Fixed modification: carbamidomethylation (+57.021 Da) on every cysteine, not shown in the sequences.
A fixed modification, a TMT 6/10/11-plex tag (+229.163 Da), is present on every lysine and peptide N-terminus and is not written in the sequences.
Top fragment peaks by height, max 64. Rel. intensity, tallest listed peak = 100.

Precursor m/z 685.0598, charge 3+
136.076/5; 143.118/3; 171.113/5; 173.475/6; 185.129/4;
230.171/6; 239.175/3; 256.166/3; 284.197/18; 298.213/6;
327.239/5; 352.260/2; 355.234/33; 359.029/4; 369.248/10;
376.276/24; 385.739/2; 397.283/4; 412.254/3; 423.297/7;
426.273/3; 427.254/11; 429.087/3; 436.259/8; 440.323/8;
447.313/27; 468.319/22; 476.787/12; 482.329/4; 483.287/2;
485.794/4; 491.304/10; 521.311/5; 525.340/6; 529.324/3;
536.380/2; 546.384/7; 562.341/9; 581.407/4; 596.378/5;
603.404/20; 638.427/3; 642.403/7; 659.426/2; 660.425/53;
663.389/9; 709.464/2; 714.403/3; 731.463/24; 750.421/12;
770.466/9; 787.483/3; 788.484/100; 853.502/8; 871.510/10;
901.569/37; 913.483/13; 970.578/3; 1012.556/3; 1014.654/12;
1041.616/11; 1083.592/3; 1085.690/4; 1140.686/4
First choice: ELGLQTVAVYSTADK
Chance of being right: 0.99
Close rivals: nothing close
Mods: only the fixed ones | Elemental formula: C86[13C]8H155N19[15N]2O29 | Precursor error: +3.3 ppm | Intensity explained: 26% | Bonds covered: 12 of 14 | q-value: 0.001 | From protein: Biotin carboxylase (CHLRE_08g359350v5, A0A2K3DGE7) | Position in protein: 65-79 | Measured neutral mass: 2052.158 Da | Order not fixed by the main ion series: E1-G3
Peaks accounted for: immonium Y at 136.08 | tag ion at 230.17 | internal LGL at 284.20 | y1 at 376.28 | internal LGLQ at 412.25 | y2 at 491.30 | b3 at 529.32 | y3 at 562.34 | b4 at 642.40 | y4 at 663.39 | y5 at 750.42 | b5 at 770.47 | b6-H2O at 853.50 | b6 at 871.51 | y6 at 913.48 | b7 at 970.58 | y7 at 1012.56 | b8 at 1041.62 | y8 at 1083.59 | b9 at 1140.69

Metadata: The specimen is from Chlamydomonas reinhardtii. Sample conditions: material: extracellular vesicles from culture medium. Protein cleavage by trypsin. Precursors were fragmented using HCD; instrument: Orbitrap Fusion.